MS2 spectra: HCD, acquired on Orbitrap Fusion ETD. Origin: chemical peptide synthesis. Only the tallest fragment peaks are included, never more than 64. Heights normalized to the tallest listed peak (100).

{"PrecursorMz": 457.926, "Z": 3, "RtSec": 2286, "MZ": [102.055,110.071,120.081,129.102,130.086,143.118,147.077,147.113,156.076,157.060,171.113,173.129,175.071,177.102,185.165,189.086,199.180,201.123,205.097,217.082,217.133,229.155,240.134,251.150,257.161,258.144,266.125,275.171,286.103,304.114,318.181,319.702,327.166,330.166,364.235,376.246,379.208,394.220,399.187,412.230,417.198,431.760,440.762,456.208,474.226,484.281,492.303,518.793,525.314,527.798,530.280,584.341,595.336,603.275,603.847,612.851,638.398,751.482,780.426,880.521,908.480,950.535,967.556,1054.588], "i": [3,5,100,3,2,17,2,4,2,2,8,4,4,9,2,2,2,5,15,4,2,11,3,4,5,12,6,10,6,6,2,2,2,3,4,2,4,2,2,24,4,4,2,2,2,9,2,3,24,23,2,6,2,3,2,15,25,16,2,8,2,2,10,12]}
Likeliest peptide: FGLSSELLLHQK 0.99
Modifications: none; Theoretical neutral mass: 1370.7558 Da; Share of listed intensity explained: 92%; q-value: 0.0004; Neutral mass: 1370.756 Da; Peptide ends: one end was not made by the enzyme; Residues whose order the peaks leave open: none
Fragment matches: 147.113: y1, 275.171: y2, 412.230: y3, 525.314: y4, 638.398: y5, 319.702: y5++, 751.482: y6, 376.246: y6++, 880.521: y7, 440.762: y7++, 967.556: y8, 484.281: y8++, 1054.588: y9, 527.798: y9++, 584.341: y10++, 612.851: y11++, 205.097: b2, 318.181: b3, 129.102: y1-H2O, 130.086: y1-NH3, 257.161: y2-H2O, 258.144: y2-NH3, 394.220: y3-H2O, 431.760: y7-H2O++, 950.535: y8-NH3, 518.793: y9-H2O++, 603.847: y11-H2O++, 603.275: b6-H2O, 177.102: a2, 143.118: internal GL-CO, 147.077: internal SS-CO, 157.060: internal SS-H2O, 171.113: internal GL, 173.129: internal LS-CO, 175.071: internal SS, 189.086: internal SE-CO, 201.123: internal LS, 217.082: internal SE, 251.150: internal LH, 266.125: internal HQ, 286.103: internal SSE-H2O, 304.114: internal SSE, 330.166: internal SEL, 364.235: internal LLH, 379.208: internal LHQ, 417.198: internal LSSE, 102.055: imm E, 110.071: imm H, 120.081: imm F